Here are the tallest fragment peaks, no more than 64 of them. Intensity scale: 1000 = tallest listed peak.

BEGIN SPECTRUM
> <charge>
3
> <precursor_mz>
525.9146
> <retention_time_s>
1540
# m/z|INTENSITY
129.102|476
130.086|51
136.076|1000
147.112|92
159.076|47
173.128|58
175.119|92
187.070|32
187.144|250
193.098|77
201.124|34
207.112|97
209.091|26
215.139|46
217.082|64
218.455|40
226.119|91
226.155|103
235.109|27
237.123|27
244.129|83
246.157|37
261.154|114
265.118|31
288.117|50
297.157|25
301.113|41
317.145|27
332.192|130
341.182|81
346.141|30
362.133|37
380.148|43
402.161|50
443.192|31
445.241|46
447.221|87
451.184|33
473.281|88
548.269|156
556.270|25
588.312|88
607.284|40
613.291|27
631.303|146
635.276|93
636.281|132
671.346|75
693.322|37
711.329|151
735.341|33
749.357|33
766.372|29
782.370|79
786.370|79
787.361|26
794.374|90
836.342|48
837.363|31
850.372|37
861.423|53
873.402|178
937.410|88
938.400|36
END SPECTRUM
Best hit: KTGSAEGYAYTDANK, 0.99
Mods: none
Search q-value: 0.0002
Residues whose order the peaks leave open: K1-A5, E6-G7
Fragment ions: y1-H2O at 129.10, y1-NH3 at 130.09, imm Y at 136.08, y1 at 147.11, internal TG at 159.08, internal EG at 187.07, internal YA-CO at 207.11, internal TD at 217.08, internal YA at 235.11, internal YT-CO at 237.12, y2-NH3 at 244.13, y2 at 261.15, internal YT at 265.12, internal SAE at 288.12, internal DAN at 301.11, internal TGSA at 317.15, y3 at 332.19, internal YTD-H2O at 362.13, internal YTD at 380.15, internal TDAN at 402.16, b5 at 445.24, y4 at 447.22, internal AYTD at 451.18, y5 at 548.27, b6-H2O at 556.27, b7-H2O at 613.29, b7 at 631.30, y12-H2O 2+ at 636.28, y6-H2O at 693.32, y6 at 711.33, a8 at 766.37, y7 at 782.37, b8 at 794.37

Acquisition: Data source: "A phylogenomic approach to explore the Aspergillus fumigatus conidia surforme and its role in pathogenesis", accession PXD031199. Sample details: material: conidial surface peptides (trypsin shaving); medium: potato dextrose agar. The proteins had been digested by trypsin. Mass spectrometer used: Q Exactive HF.